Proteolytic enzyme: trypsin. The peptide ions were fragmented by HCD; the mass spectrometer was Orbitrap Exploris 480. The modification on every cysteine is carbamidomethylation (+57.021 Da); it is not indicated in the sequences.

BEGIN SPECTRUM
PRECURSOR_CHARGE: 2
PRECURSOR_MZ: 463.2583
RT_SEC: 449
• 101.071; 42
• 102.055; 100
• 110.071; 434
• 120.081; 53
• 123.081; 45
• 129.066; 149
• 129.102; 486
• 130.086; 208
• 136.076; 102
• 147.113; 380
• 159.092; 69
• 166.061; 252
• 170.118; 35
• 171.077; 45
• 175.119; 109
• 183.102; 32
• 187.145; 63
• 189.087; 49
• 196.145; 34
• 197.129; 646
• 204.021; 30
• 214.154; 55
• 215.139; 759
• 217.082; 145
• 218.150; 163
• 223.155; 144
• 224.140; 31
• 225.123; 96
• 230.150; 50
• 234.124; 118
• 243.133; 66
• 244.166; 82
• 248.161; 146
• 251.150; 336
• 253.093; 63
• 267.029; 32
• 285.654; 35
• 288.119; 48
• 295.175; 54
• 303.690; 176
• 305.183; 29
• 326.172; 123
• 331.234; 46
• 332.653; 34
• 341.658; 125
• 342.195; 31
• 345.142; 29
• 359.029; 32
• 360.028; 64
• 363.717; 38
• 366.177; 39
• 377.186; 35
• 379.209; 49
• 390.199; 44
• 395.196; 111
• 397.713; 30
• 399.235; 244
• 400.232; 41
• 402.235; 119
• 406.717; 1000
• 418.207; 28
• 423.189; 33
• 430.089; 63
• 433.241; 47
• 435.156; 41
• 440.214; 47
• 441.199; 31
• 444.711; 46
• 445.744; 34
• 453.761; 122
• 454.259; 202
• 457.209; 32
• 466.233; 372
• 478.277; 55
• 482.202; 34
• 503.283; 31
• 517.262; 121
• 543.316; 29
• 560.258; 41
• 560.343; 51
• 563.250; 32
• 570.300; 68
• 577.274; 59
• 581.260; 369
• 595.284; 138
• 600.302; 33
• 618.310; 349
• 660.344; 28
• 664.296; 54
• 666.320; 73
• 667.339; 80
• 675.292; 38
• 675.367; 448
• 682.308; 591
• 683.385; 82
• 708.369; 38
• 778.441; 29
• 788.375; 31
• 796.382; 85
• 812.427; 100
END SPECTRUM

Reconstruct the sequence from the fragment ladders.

With a charge of 2+, the precursor at m/z 463.2583 amounts to 924.502 Da as a neutral molecule.

y-ion ladder, read starting at the C-terminus, from H2O plus a proton (19.018):
y1 147.113: +128.095 = K
y2 218.150: +71.037 = A
y3 331.234: +113.084 = L/I
y5 560.343: +229.109 = tentatively Q + T, order unknown
y6 675.367: +115.024 = D
y7 812.427: +137.060 = H
Step from the last y ion to MH+: 113.08 = L/I

b-ion ladder, read starting at the N-terminus, from a single proton (1.007):
b2 251.150: +250.143 = tentatively H + L/I, order unknown
b3 366.177: +115.027 = D
b5 595.284: +229.107 = tentatively Q + T, order unknown
b6 708.369: +113.085 = L/I
Subtract the last b ion from the whole peptide (MH+, less water): 199.13 = tentatively A + K, order unknown

Partial sequence: LHD<229.107>LAK. Mass does not tell L from I, so L stands for either.

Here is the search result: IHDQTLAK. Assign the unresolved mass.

229.107: QT, 229.106 by calculation
Peptide mass: 924.503 Da (calculated).

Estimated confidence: confident
Assignments: y7(2+) 406.717; y1-18 129.102; y6 675.367; imm. H 110.071; y1 147.113; b2 251.150; y1-17 130.086; y2 218.150; a2 223.155; b5 595.284; y7 812.427; b5-18 577.274; y5 560.343; y3 331.234; imm. Q 101.071; b3 366.177; b6 708.369; internal-HDQT 482.202; y7-18(2+) 397.713; y5-17 543.316; internal-DQT 345.142